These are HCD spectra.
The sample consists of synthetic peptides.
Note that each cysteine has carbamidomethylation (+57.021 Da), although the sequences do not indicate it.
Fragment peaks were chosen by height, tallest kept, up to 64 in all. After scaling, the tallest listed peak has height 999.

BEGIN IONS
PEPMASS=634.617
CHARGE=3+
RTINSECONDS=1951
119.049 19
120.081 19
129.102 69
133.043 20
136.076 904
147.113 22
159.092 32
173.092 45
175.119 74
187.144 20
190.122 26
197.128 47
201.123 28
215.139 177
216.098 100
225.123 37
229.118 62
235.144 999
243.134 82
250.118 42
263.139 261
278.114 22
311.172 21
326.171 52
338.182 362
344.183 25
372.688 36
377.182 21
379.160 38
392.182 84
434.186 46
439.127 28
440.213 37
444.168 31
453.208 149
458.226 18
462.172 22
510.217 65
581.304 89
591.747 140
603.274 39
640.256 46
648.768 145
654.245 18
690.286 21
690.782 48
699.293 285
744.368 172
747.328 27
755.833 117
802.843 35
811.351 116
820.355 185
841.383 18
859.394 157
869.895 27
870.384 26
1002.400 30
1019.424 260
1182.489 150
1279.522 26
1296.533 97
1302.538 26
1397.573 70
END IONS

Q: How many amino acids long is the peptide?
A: 14 residues.

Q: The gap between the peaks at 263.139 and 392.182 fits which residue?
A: gap=129.043; residue=glutamate (E); residue mass=129.043

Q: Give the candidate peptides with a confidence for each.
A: YVELTNYCDYKDYR 99%

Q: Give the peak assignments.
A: y1 175.119; y2 338.182; y3 453.208; y4 581.304; y5 744.368; y5++ 372.688; y6 859.394; y7 1019.424; y7++ 510.217; y8 1182.489; y8++ 591.747; y9 1296.533; y9++ 648.768; y10 1397.573; y10++ 699.293; y11++ 755.833; y12++ 820.355; y13++ 869.895; b2 263.139; b3 392.182; y6-H2O 841.383; y7-NH3 1002.400; y9-NH3++ 640.256; y10-H2O++ 690.286; y10-NH3++ 690.782; y11-NH3++ 747.328; y12-H2O++ 811.351; a2 235.144; LT-CO internal 187.144; LT-H2O internal 197.128; VE-CO internal 201.123; LT internal 215.139; TN internal 216.098; EL-H2O internal 225.123; VE internal 229.118; EL internal 243.134; NY-CO internal 250.118; NY internal 278.114; ELT-H2O internal 326.171; ELT internal 344.183; TNY internal 379.160; YCD internal 439.127; ELTN internal 458.226; imm C(cam) 133.043; imm Y 136.076

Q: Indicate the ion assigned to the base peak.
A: Identity of m/z 235.144: a2 - the first 2 residues (YV), charge 1+, minus CO.

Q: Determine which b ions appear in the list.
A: b2 and b3.

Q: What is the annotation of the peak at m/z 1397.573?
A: The peak at m/z 1397.573 comes from y10, that is, the last 10 residues (TNYCDYKDYR), charge 1+.